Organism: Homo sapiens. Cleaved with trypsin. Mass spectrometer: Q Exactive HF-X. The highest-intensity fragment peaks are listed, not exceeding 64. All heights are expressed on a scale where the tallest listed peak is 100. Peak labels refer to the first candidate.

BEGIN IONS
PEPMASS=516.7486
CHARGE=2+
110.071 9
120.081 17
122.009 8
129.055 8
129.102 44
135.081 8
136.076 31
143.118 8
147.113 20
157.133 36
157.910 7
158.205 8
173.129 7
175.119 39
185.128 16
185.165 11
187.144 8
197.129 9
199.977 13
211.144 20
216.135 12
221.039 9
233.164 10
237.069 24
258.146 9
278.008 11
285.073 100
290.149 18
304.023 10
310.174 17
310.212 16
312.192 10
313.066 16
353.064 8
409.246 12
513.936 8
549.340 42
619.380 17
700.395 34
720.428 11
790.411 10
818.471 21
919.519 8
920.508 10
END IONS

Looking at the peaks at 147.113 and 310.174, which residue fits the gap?
A difference of 163.061 is observed; it matches tyrosine (Y), residue mass 163.063.

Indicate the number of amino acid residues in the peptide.
Length: 8 residues.

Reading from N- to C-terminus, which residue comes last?
Lysine, i.e. K.

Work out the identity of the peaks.
147.113 y1; 310.174 y2; 409.246 y3; 619.380 y5; 720.428 y6; 313.066 b2; 129.102 y1-H2O; 122.009 a1; 285.073 a2; 310.212 PLV internal; 312.192 TPL internal; 136.076 Imm-Y

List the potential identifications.
C(+45.99)YTPLVYK
Confidence: 98%

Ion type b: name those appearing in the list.
b2.